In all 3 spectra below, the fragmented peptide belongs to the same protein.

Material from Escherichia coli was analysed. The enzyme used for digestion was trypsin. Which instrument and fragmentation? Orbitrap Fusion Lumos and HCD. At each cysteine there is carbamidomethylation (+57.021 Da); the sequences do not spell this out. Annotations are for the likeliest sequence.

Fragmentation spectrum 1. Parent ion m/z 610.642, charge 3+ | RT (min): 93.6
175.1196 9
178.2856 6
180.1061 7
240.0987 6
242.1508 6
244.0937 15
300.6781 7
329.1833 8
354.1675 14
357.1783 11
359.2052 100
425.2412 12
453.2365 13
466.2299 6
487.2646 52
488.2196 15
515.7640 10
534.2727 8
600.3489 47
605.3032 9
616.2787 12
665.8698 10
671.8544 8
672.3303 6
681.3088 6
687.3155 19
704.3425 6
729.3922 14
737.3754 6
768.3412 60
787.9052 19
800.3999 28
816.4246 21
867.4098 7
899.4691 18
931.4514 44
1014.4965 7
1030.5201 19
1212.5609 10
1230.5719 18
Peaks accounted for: y1 (175.1196) | y3++ (180.1061) | internal LQ (242.1508) | b3 (244.0937) | y5++ (300.6781) | a4 (329.1833) | b4 (357.1783) | y3 (359.2052) | y8++ (466.2299) | y4 (487.2646) | b5 (488.2196) | y9++ (515.7640) | y5 (600.3489) | b6 (616.2787) | y12++ (671.8544) | b7 (687.3155) | y6 (729.3922) | y13++ (737.3754) | b8 (800.3999) | y7 (816.4246) | b9 (899.4691) | y8 (931.4514) | b10 (1014.4965) | y9 (1030.5201) | b12-H2O (1212.5609) | b12 (1230.5719)
Ranked matches:
  GADLMQALVDSELQPSR | almost certain

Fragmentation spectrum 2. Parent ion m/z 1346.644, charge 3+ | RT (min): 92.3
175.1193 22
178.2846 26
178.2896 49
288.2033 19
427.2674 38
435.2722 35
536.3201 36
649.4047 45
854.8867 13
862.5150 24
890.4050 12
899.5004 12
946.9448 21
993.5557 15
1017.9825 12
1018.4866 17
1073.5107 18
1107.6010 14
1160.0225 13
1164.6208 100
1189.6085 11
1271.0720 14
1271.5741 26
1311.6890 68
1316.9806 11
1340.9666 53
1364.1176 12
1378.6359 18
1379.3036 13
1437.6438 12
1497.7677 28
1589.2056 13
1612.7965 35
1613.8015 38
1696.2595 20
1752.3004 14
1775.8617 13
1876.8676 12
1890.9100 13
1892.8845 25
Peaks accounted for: y1 (175.1193) | y2 (288.2033) | b4 (427.2674) | y3 (435.2722) | y4 (536.3201) | y5 (649.4047) | b15++ (854.8867) | y7 (862.5150) | b16++ (890.4050) | b8 (899.5004) | b17++ (946.9448) | y8 (993.5557) | b19++ (1017.9825) | b19++ isotope (1018.4866) | y18++ (1073.5107) | y9 (1107.6010) | y10 (1164.6208) | b23++ (1271.0720) | b23++ isotope (1271.5741) | y11 (1311.6890) | prec-NH3+++ (1340.9666) | b24++ (1364.1176) | b12 (1378.6359) | b25++ (1437.6438) | y12 (1497.7677) | y13 (1612.7965) | y13 isotope (1613.8015) | y14 (1775.8617) | b17 (1892.8845)
Ranked matches:
  KQVAPFLDFDCGENSAIAANNYDWFGNMNVLTFLR | almost certain

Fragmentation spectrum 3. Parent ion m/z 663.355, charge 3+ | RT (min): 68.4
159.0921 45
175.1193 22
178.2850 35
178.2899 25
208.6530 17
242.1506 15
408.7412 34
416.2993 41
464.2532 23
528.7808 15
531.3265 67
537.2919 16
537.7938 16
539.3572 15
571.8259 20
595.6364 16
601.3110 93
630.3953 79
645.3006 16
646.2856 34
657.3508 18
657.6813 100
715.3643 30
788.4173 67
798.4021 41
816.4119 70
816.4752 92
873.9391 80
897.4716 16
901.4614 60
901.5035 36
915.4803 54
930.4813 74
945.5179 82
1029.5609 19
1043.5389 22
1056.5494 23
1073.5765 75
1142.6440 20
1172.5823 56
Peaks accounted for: Imm-W (159.0921) | y1 (175.1193) | y3++ (208.6530) | y6++ (408.7412) | y3 (416.2993) | y7-H2O++ (464.2532) | y8-NH3++ (528.7808) | y4 (531.3265) | y8++ (537.2919) | y8++ isotope (537.7938) | y5 (630.3953) | prec-H2O+++ (657.3508) | prec-NH3+++ (657.6813) | b6 (715.3643) | a7 (788.4173) | b7-H2O (798.4021) | b7 (816.4119) | y6 (816.4752) | y14++ (873.9391) | b8-H2O (897.4716) | b8 (915.4803) | y15++ (930.4813) | y7 (945.5179) | b9 (1043.5389) | y8-NH3 (1056.5494) | y8 (1073.5765) | b10 (1172.5823)
Ranked matches:
  KLNTEETVQEWVDKIR | almost certain

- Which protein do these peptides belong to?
  Tyrosine--tRNA ligase (tyrS, P0AGK0).

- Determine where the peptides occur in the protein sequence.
  KLNTEETVQEWVDKIR (90-105), KQVAPFLDFDCGENSAIAANNYDWFGNMNVLTFLR (106-140), GADLMQALVDSELQPSR (356-372).

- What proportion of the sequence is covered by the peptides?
  68 out of 424 residues (16%).